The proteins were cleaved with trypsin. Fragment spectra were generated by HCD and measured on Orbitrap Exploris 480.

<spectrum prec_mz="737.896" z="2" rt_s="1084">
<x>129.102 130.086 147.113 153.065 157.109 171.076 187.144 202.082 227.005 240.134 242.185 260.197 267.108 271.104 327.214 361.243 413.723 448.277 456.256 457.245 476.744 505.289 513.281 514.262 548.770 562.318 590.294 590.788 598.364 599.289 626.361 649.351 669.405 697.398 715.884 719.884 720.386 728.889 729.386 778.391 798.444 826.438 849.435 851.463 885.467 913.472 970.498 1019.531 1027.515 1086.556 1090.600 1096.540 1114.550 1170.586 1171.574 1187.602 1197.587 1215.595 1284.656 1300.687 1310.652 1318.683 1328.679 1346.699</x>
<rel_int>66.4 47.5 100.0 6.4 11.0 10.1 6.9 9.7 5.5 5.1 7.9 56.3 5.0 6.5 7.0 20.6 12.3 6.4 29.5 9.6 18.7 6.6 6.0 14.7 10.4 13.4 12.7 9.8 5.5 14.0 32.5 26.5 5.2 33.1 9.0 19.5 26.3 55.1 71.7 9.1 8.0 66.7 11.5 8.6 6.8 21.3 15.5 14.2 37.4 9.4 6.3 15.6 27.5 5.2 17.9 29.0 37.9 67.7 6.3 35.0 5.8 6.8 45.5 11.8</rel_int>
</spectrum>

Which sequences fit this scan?
- RAVEGLAESGGSTLK (near certain)

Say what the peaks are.
y1+ = 147.11, prec-NH3++ = 729.39, b13+ = 1215.60, b8+ = 826.44, y1-H2O+ = 129.10, y2+ = 260.20, prec-H2O++ = 728.89, y1-NH3+ = 130.09, b14+ = 1328.68, b13-H2O+ = 1197.59, b11+ = 1027.52, a14+ = 1300.69, b7+ = 697.40, b6+ = 626.36, b4+ = 456.26, a13+ = 1187.60, b12+ = 1114.55, y7+ = 649.35, b9+ = 913.47, y3+ = 361.24, b10-H2O++ = 476.74, b12-H2O+ = 1096.54, b10+ = 970.50, b11++ = 514.26, y11+ = 1019.53, y6+ = 562.32, b8++ = 413.72, y9+ = 849.44, b12-H2O++ = 548.77, int. SGG = 202.08, b9++ = 457.25, a12+ = 1086.56, y8+ = 778.39, a8+ = 798.44, y2-H2O+ = 242.19, b3+ = 327.21, y14+ = 1318.68, y4+ = 448.28, b5+ = 513.28, a6+ = 598.36, a7+ = 669.41